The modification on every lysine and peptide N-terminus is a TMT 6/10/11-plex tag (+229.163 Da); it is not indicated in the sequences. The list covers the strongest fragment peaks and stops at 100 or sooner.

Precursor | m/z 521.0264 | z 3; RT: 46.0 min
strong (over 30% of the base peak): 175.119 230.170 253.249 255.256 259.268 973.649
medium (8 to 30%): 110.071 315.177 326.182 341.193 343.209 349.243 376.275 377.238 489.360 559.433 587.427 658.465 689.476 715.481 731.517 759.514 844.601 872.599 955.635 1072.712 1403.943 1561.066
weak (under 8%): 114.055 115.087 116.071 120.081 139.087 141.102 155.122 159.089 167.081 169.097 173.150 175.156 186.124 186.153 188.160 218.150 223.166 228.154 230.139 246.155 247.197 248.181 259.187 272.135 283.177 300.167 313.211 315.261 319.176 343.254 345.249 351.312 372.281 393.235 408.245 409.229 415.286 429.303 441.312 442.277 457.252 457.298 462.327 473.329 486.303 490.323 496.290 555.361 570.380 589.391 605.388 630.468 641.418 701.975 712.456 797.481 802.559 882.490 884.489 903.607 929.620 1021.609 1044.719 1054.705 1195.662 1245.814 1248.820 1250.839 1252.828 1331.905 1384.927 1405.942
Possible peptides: {"KATLTVLK": "99%"}
Monoisotopic mass: 1560.0583 Da; Mass error: -0.6 ppm; Share of listed intensity explained: 33%; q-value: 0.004; Neutral mass: 1560.057 Da; Specificity: one end was not made by the enzyme
Annotated peaks:
230.170 → intact tag
973.649 → b5
759.514 → b3
1561.066 → prec
489.360 → y2
844.601 → a4
376.275 → y1
731.517 → a3
872.599 → b4
955.635 → b5-H2O
658.465 → b2
587.427 → b1
689.476 → y4
559.433 → a1
1072.712 → b6
630.468 → a2
1044.719 → a6
1054.705 → b6-H2O
903.607 → y6
802.559 → y5

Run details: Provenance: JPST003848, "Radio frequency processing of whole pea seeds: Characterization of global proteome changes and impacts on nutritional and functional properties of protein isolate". The material is from Lathyrus oleraceus subsp. oleraceus. Experimental condition: material: seed protein isolate. Digestion was done with trypsin. The spectra were recorded on Q Exactive.